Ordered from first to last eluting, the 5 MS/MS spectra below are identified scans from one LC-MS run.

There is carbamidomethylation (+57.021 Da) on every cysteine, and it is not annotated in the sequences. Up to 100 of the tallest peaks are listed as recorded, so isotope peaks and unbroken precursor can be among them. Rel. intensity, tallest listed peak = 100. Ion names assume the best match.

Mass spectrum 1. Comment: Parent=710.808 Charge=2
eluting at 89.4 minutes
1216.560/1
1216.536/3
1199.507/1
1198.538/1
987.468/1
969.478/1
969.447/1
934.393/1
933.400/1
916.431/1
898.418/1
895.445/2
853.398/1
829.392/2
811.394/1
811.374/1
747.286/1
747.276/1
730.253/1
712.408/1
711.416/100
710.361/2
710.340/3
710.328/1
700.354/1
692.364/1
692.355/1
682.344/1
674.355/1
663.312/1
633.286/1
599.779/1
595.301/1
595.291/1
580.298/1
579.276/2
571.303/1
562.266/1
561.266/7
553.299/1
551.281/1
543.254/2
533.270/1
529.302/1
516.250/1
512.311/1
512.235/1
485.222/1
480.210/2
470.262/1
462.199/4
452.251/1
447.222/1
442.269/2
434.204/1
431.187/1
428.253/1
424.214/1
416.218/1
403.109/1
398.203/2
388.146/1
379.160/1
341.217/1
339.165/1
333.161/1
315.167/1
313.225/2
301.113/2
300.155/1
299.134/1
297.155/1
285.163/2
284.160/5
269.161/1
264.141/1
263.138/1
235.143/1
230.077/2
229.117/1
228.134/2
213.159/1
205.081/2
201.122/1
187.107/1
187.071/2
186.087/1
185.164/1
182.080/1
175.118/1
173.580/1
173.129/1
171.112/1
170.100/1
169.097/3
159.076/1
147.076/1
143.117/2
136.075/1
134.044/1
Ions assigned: 134.044 [y1+], 143.117 [a2+], 171.112 [b2+], 187.071 [y2-H2O+], 205.081 [y2+], 228.134 [b3+], 300.155 [internal GLE], 301.113 [internal AND], 313.225 [a4+], 341.217 [b4+], 388.146 [internal SAND], 442.269 [a5+], 452.251 [b5-H2O+], 470.262 [b5+], 553.299 [b6-H2O+], 571.303 [b6+], 682.344 [b7-H2O+], 700.354 [b7+], 811.374 [b8-H2O+], 829.392 [b8+], 898.418 [b9-H2O+], 916.431 [b9+], 969.447 [b10-H2O+], 987.468 [b10+], 1198.538 [b12-H2O+], 1199.507 [b12-NH3+], 1216.536 [b12+]
Top hit: GLGLETEESANDAD [very strong, 99%]

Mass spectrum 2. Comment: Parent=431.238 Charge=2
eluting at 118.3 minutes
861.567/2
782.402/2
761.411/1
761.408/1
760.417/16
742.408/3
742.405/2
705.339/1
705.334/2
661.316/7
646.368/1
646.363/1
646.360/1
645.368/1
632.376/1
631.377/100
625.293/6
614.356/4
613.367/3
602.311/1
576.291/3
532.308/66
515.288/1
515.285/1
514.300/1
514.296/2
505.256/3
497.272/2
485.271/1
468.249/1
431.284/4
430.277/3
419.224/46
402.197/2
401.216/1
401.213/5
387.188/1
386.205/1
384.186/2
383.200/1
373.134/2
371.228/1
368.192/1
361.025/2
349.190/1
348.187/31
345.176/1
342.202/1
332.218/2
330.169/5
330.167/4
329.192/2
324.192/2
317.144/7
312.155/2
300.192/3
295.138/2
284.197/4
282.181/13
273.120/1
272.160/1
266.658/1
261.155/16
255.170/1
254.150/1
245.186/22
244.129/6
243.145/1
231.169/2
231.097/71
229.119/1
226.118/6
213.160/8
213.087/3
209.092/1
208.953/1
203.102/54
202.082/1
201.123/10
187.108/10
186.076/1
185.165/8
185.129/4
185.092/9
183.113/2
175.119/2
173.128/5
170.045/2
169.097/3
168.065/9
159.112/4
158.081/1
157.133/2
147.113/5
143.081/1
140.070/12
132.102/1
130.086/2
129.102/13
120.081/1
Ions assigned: 129.102 [y1-H2O+], 130.086 [y1-NH3+], 147.113 [y1+], 157.133 [internal LA-CO], 185.129 [internal LA], 185.165 [internal VL-CO], 201.123 [internal EV-CO], 202.082 [internal SN], 203.102 [a2+], 213.087 [b2-H2O+], 213.160 [internal VL], 229.119 [internal EV], 231.097 [b2+], 243.145 [y2-H2O+], 244.129 [y2-NH3+], 254.150 [internal LAS-H2O], 261.155 [y2+], 266.658 [y5++], 272.160 [internal LAS], 273.120 [internal ASN], 284.197 [internal VLA], 312.155 [b3-H2O+], 324.192 [internal EVL-H2O], 330.167 [b3+], 342.202 [internal EVL], 348.187 [y3+], 349.190 [y3+ M+1], 371.228 [internal VLAS], 386.205 [internal LASN], 401.216 [y4-H2O+], 402.197 [y4-NH3+], 419.224 [y4+], 515.285 [y5-NH3+], 532.308 [y5+], 613.367 [y6-H2O+], 614.356 [y6-NH3+], 631.377 [y6+], 632.376 [y6+ M+1], 742.408 [y7-H2O+], 760.417 [y7+]
Top hit: TEVLASNK [very strong, 99%]

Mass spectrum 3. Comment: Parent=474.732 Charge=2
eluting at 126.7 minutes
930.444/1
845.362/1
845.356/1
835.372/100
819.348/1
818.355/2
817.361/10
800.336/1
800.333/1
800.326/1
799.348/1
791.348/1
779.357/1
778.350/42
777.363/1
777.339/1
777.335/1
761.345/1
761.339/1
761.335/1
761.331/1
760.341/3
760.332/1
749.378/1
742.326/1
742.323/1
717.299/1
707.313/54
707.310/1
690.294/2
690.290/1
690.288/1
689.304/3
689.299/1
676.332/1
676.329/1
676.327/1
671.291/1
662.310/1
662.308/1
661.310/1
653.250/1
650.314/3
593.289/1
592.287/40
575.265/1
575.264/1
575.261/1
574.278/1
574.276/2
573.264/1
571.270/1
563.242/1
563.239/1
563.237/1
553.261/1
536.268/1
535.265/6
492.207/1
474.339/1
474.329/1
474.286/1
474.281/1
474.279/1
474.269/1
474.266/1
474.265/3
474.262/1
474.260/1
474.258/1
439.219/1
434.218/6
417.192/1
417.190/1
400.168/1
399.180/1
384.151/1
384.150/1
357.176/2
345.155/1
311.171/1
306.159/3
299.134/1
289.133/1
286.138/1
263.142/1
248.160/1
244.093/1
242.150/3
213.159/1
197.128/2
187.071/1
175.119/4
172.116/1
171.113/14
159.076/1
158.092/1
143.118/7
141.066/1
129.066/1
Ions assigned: 129.066 [internal GA], 141.066 [internal GT-H2O], 143.118 [a2+], 158.092 [y1-NH3+], 159.076 [internal GT], 171.113 [b2+], 172.116 [b2+ M+1], 175.119 [y1+], 187.071 [internal AD], 242.150 [b3+], 244.093 [internal GAD], 289.133 [y2-NH3+], 306.159 [y2+], 345.155 [y6-H2O++], 357.176 [b4+], 417.192 [y3-NH3+], 434.218 [y3+], 535.265 [y4+], 536.268 [y4+ M+1], 574.276 [y5-H2O+], 575.261 [y5-NH3+], 592.287 [y5+], 593.289 [y5+ M+1], 689.304 [y6-H2O+], 690.288 [y6-NH3+], 707.313 [y6+], 760.341 [y7-H2O+], 761.339 [y7-H2O+ M+1], 778.350 [y7+], 779.357 [y7+ M+1], 817.361 [y8-H2O+], 835.372 [y8+]
Top hit: LGADGTQMR [very strong, 99%]

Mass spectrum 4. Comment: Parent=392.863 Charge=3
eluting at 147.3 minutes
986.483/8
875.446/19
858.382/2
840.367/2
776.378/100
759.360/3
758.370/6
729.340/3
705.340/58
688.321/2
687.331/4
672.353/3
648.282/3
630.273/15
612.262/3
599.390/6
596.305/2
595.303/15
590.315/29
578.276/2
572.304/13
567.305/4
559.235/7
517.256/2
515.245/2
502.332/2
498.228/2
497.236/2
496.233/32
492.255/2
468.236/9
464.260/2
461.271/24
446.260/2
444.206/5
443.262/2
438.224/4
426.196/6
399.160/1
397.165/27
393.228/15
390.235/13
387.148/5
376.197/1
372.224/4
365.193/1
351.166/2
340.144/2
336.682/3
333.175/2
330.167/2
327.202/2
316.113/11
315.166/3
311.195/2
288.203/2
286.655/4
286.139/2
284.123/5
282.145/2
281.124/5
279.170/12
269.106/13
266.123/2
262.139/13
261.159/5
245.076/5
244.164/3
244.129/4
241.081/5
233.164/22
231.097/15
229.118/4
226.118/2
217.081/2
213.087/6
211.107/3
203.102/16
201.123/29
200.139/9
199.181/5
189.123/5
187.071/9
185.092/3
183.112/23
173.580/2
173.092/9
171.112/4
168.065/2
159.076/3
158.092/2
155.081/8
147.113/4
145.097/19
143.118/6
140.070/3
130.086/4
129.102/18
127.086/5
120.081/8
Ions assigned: 129.102 [y1-H2O+], 130.086 [y1-NH3+], 143.118 [internal VA-CO], 145.097 [a2+], 147.113 [y1+], 155.081 [b2-H2O+], 159.076 [internal AD-CO], 171.112 [internal VA], 173.092 [b2+], 187.071 [internal AD], 200.139 [internal AK], 201.123 [internal EV-CO], 203.102 [internal TE-CO], 211.107 [internal EV-H2O], 213.087 [internal TE-H2O], 217.081 [internal DE-CO], 229.118 [internal EV], 231.097 [internal TE], 244.129 [y2-H2O+], 245.076 [internal DE], 262.139 [y2+], 284.123 [b3-H2O+], 286.139 [internal VAD], 286.655 [y5-H2O++], 315.166 [internal AKD], 316.113 [internal ADE], 330.167 [internal TEV], 372.224 [y3-H2O+], 387.148 [internal ADEA], 390.235 [y3+], 438.224 [y8++], 443.262 [y4-H2O+], 444.206 [internal DEAK], 461.271 [y4+], 572.304 [y5-H2O+], 590.315 [y5+], 687.331 [y6-H2O+], 688.321 [y6-NH3+], 705.340 [y6+], 758.370 [y7-H2O+], 776.378 [y7+], 875.446 [y8+], 986.483 [y9-H2O+]
Top hit: ATEVADEAKDK [very strong, 99%]

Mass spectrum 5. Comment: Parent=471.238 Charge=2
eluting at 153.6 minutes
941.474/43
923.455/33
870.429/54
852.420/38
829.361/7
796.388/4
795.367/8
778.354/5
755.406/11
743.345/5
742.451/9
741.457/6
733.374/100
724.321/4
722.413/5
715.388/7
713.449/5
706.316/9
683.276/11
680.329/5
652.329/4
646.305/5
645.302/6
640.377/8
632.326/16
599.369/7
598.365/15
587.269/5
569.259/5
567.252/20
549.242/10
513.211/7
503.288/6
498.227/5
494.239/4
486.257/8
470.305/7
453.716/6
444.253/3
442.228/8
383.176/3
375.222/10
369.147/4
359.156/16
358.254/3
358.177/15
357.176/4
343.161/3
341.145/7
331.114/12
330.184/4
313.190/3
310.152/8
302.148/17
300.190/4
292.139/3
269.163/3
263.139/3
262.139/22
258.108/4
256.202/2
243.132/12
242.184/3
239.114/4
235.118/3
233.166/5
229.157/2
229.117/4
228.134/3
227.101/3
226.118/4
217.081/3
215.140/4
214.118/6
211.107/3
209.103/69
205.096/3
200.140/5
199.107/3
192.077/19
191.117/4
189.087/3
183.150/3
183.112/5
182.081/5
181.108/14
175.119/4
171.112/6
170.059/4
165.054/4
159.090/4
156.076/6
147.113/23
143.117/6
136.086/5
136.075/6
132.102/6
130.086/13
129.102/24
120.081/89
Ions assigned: 129.102 [y1-H2O+], 130.086 [y1-NH3+], 147.113 [y1+], 181.108 [a2+], 209.103 [b2+], 229.117 [internal ID], 239.114 [internal HT], 258.108 [internal EQ], 262.139 [y2+], 292.139 [b3-H2O+], 310.152 [b3+], 341.145 [internal TEQ-H2O], 357.176 [internal QID], 359.156 [internal TEQ], 375.222 [y3+], 486.257 [y4-NH3+], 503.288 [y4+], 549.242 [b5-H2O+], 567.252 [b5+], 632.326 [y5+], 680.329 [b6+], 733.374 [y6+], 795.367 [b7+], 852.420 [y7-H2O+], 870.429 [y7+], 941.474 [p+]
Top hit: AHTEQIDK [very strong, 99%]

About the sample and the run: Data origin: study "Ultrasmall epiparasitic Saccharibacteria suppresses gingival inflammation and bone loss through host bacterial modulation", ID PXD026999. The sample is from Schaalia odontolytica. Cells grown 24 h in BHI; SDS boiling, freeze-thaw and washes to purify cell walls; mutanolysin release of cell wall proteins; FASP trypsin digestion; C18 cleanup; nanoLC-MS/MS on Orbitrap Fusion. Conditions of this sample: material: cell wall; medium: brain heart infusion (BHI) broth; time: 24 h growth; extract: mutanolysin-released cell wall proteins. The peptides result from digestion with trypsin. The experiment used Orbitrap Fusion as its mass spectrometer.